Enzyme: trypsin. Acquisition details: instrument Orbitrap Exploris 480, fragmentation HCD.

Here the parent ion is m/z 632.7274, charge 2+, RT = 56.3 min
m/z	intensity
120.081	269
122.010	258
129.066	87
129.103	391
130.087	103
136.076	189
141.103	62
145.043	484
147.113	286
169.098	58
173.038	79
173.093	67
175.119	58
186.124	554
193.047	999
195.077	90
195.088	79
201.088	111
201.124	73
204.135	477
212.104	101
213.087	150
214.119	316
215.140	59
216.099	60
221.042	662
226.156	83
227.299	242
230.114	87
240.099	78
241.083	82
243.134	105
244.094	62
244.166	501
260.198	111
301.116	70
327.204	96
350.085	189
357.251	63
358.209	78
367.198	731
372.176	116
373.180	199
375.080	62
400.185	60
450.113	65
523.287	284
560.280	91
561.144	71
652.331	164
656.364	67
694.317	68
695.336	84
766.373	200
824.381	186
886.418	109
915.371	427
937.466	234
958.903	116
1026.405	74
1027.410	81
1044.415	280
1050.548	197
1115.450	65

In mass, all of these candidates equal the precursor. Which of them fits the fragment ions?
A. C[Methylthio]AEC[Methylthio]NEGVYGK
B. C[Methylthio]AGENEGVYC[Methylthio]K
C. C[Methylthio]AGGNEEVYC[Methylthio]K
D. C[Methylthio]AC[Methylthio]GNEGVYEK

Which one? A, C[Methylthio]AEC[Methylthio]NEGVYGK. Matches (b and y ions) = 11 for A, 4 for B, 4 for C and 4 for D.

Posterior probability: 0.99
Explained peaks: a1+ (122.010), y1-H2O+ (129.103), y1-NH3+ (130.087), imm(Y) (136.076), y1+ (147.113), internal AE-CO (173.093), y2-H2O+ (186.124), a2+ (193.047), internal AE (201.088), y2+ (204.135), internal NE-CO (216.099), b2+ (221.042), internal NE (244.094), internal NEG (301.116), b3+ (350.085), y3+ (367.198), internal NEGV (400.185), internal C[Methylthio]NEG (450.113), y5+ (523.287), y6+ (652.331), y7+ (766.373), y8+ (915.371), y9-H2O+ (1026.405), y9-H2O+ iso1 (1027.410), y9+ (1044.415), y10+ (1115.450)